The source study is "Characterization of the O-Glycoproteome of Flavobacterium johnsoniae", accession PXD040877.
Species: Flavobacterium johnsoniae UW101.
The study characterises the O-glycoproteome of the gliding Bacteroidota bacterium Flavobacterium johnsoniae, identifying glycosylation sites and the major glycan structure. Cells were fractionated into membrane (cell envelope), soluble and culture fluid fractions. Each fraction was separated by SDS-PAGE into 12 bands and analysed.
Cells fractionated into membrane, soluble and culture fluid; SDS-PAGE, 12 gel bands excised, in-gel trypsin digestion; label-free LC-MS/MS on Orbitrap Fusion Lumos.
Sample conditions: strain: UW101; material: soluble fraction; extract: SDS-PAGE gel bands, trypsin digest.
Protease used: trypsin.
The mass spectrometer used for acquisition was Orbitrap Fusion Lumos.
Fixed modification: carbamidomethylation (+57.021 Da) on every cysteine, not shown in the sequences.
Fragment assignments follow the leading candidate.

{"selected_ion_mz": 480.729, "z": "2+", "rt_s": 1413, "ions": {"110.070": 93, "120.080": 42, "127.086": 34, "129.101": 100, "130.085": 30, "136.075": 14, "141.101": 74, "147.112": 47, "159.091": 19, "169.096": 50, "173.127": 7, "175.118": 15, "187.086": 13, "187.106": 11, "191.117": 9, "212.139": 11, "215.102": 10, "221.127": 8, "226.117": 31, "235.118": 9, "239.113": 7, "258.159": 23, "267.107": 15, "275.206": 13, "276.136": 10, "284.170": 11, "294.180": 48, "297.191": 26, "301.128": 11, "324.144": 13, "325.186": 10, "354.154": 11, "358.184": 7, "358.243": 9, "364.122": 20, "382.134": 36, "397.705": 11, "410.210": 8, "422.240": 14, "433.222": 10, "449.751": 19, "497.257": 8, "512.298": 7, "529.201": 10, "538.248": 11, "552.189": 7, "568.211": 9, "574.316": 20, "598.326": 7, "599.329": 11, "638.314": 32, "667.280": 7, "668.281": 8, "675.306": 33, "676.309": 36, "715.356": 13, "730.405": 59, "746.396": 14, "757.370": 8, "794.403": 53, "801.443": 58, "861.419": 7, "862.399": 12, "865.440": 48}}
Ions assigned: 147.112 -> y1 +K | 294.180 -> y2 +F | 538.248 -> y4 +ED | 675.306 -> y5 +H | 667.280 -> b5 | 129.101 -> y1-H2O | 130.085 -> y1-NH3 | 258.159 -> a2 | 364.122 -> internal HED-H2O | 382.134 -> internal HED | 529.201 -> internal HEDF | 568.211 -> internal WHED | 110.070 -> immonium H | 120.080 -> immonium F | 159.091 -> immonium W
Candidate sequences:
* VWHEDFK: strong, 90%
Chemical formula: C46H61N11O12 | Matched intensity: 37% | Bonds covered: 4 of 6 | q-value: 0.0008 | Taxon: Flavobacterium johnsoniae | Neutral mass: 959.443 Da | Stretches of unproven order: V1-W2, E4-D5